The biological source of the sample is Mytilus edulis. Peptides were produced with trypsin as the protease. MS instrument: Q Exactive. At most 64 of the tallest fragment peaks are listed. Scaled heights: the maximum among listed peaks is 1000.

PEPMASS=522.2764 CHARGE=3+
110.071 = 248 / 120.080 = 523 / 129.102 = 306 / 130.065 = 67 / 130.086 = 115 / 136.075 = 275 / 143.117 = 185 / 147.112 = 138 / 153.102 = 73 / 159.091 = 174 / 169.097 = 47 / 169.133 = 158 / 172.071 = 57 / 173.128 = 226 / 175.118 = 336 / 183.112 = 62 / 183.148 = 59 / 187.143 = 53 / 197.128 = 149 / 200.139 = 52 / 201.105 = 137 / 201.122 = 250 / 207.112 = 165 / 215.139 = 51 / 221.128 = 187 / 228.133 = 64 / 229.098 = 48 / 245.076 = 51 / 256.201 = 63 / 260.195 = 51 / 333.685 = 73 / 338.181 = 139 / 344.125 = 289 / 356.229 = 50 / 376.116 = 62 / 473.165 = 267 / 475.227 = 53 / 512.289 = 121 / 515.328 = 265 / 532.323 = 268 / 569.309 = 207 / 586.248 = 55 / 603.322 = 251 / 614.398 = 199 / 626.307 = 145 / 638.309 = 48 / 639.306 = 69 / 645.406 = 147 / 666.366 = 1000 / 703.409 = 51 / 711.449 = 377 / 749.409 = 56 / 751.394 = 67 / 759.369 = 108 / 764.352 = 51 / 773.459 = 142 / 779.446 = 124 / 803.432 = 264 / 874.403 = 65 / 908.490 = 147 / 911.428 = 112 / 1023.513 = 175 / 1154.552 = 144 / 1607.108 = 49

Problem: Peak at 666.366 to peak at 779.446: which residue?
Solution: Between the peaks lies a gap of 113.080, matching leucine or isoleucine (L/I), for which the residue mass is 113.084.

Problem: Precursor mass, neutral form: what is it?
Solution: 1563.807 Da, calculated as (m/z − 1.00728) × 3.

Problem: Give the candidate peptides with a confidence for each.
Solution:
#1 ISLPMDELPGSHIR 99%

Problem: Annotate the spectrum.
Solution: 110.071 -> imm. H, 173.128 -> a2, 175.118 -> y1, 183.112 -> b2-H2O, 201.122 -> b2, 333.685 -> y6^2, 338.181 -> internal-SHI, 344.125 -> internal-PMD, 376.116 -> internal-MDE, 473.165 -> internal-PMDE, 512.289 -> y4, 569.309 -> y5, 586.248 -> internal-PMDEL, 626.307 -> y11^2, 639.306 -> b12^2, 666.366 -> y6, 779.446 -> y7, 908.490 -> y8, 1023.513 -> y9, 1154.552 -> y10

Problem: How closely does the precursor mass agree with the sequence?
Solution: Calc. m/z 522.2766, error -0.3 ppm.

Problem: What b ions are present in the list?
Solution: b2 and b12.